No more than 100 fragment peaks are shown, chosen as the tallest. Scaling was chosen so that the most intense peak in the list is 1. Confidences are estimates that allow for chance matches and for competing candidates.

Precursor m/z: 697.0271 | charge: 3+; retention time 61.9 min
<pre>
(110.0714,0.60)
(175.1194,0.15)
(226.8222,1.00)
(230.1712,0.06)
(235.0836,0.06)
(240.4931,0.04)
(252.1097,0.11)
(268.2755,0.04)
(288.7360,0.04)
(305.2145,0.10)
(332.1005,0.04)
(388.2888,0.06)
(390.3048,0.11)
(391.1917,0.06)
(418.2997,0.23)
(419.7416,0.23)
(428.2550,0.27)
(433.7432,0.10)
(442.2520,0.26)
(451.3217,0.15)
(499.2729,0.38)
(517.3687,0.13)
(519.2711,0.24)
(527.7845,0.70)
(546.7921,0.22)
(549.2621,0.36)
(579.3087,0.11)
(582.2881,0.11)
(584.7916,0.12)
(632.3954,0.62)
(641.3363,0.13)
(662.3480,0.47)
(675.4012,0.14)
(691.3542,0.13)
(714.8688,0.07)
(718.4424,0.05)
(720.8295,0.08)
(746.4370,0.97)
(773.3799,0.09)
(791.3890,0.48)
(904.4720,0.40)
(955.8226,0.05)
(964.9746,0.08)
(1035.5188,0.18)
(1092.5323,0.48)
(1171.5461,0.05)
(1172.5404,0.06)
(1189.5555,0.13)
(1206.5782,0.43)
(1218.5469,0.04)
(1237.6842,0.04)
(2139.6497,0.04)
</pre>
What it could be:
1. (tmtpro)-IVDNHNGMLELGTSER - confident
Chemical formula: C81[13C]7H146N24[15N]2O30S | Mass error: +0.0 ppm | Bond coverage: 13 of 15 | Order taken from the database: G12-T13, S14-E15
Fragment ions:
| m/z | ion |
|---|---|
| 110.0714 | Imm-H |
| 175.1194 | y1 |
| 252.1097 | int. NH |
| 305.2145 | tag ion |
| 390.3048 | a1 |
| 391.1917 | y3 |
| 418.2997 | b1 |
| 433.7432 | b5-NH3(2+) |
| 442.2520 | b5(2+) |
| 499.2729 | b6(2+) |
| 517.3687 | b2 |
| 519.2711 | b7-NH3(2+) |
| 527.7845 | b7(2+) |
| 549.2621 | y5 |
| 584.7916 | b8-NH3(2+) |
| 632.3954 | b3 |
| 641.3363 | b9-NH3(2+) |
| 662.3480 | y6 |
| 691.3542 | prec-NH3(3+) |
| 718.4424 | a4 |
| 720.8295 | y13-NH3(2+) |
| 746.4370 | b4 |
| 773.3799 | y7-H2O |
| 791.3890 | y7 |
| 904.4720 | y8 |
| 1035.5188 | y9 |
| 1092.5323 | y10 |
| 1189.5555 | y11-NH3 |
| 1206.5782 | y11 |

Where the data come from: Cleaved with trypsin. Instrument used: Orbitrap Fusion Lumos.